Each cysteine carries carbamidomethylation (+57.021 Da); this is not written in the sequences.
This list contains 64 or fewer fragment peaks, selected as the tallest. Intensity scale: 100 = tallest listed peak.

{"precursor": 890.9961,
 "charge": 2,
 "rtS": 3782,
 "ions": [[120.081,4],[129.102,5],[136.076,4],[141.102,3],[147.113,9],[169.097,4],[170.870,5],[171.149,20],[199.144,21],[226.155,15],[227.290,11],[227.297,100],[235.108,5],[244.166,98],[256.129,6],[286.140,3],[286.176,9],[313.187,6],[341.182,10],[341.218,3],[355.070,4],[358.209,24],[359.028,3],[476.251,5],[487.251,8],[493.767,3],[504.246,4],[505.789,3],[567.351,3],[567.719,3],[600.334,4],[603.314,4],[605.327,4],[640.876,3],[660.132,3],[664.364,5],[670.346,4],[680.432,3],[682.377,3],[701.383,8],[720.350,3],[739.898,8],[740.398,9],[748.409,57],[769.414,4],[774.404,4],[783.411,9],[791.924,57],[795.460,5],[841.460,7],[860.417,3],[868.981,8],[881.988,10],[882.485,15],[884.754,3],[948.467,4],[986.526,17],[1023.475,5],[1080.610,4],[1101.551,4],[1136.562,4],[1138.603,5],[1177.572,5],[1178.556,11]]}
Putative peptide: VVSPALLDRETLENPK
Est. probability: 0.99
Modifications: none
Molecular formula: C78H133N21O26
Monoisotopic mass: 1779.9731 Da
Precursor error: +2.6 ppm
Intensity explained: 66%
Backbone bonds with an ion: 13 of 15
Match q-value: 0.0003
From protein: Cadherin-13 (CDH13, P55290)
Location: 311-326
Species: Homo sapiens
Neutral mass: 1779.978 Da
Order not shown by the fragments: P4-A5, R9-E10
Identified fragments:
mz,ion
129.102,y1-H2O
141.102,internal PA-CO
147.113,y1
169.097,internal PA
171.149,a2
199.144,b2
226.155,y2-H2O
244.166,y2
256.129,internal SPA
286.176,b3
341.182,y3-NH3
358.209,y3
487.251,y4
493.767,y8²⁺
567.351,b6
600.334,y5
664.364,y11²⁺
680.432,b7
701.383,y6
739.898,y13-NH3²⁺
740.398,y13-NH3²⁺ 13C
748.409,y13²⁺
769.414,b14²⁺
783.411,y14-NH3²⁺
791.924,y14²⁺
795.460,b8
841.460,y15²⁺
881.988,precursor-H2O²⁺
882.485,precursor-NH3²⁺
986.526,y8
1080.610,b10
1101.551,y9

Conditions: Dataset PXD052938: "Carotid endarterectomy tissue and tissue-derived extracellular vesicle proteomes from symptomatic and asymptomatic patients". Derived from Homo sapiens. Cleavage enzyme: trypsin. Instrument: Orbitrap Exploris 480 (fragmentation by HCD).